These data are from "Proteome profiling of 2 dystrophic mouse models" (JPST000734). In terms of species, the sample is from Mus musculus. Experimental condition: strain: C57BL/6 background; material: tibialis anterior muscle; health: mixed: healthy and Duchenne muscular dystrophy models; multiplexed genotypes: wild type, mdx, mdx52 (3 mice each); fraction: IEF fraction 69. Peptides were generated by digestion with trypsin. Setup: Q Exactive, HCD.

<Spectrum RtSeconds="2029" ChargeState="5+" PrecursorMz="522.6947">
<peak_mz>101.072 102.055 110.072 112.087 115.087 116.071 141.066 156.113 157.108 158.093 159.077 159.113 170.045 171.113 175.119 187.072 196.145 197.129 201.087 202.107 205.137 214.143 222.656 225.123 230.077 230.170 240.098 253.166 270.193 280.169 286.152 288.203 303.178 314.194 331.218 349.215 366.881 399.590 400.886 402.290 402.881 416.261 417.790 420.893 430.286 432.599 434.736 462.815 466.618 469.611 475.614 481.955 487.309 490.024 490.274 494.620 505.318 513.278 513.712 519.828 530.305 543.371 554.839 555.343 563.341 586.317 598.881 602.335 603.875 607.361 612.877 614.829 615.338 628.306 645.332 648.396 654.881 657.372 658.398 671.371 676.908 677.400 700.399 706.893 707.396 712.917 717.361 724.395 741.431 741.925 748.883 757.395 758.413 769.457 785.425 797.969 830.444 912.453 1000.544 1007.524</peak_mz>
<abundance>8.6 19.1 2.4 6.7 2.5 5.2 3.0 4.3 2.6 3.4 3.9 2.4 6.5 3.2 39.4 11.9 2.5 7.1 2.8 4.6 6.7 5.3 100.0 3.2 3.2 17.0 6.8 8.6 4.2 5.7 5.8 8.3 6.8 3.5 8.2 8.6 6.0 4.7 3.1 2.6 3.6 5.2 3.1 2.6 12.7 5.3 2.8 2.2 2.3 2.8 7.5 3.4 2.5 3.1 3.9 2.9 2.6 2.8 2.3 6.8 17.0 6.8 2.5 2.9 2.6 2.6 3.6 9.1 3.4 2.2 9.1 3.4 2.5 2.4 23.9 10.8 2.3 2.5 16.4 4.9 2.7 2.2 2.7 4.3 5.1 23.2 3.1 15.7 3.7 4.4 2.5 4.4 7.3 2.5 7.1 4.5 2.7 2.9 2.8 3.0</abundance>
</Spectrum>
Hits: {"(+229.16)-KK(+229.16)HADSVAELGEQIDNLQR": "90%", "K(+229.16)K(+229.16)HADSVAELGEQIDNLQR": "5%"}
Mods: a TMT 6/10/11-plex tag on the N-terminus and a TMT 6/10/11-plex tag on K2 | Error: +1.2 ppm | Backbone bonds with an ion: 13 of 18 | Observed mass: 2608.437 Da | Order not shown by the fragments: K1-D5, E12-Q13
Explained peaks for the first candidate:
ion	m/z
y1	175.119
y2	303.178
y3	416.261
y4	530.305
y5	645.332
y6	758.413
b5 2+	519.828
b6 2+	563.341
b7 2+	612.877
b8 2+	648.396
b8 3+	432.599
b9 2+	712.917
b9 3+	475.614
b10 2+	769.457
b11 2+	797.969
y1-H2O	157.108
y1-NH3	158.093
y2-NH3	286.152
y4-NH3	513.278
y5-NH3	628.306
y7-H2O 2+	434.736
b3-H2O 2+	417.790
b7-H2O 2+	603.875
imm Q	101.072
imm E	102.055
imm H	110.072
imm R-NH3	112.087
tag ion	230.170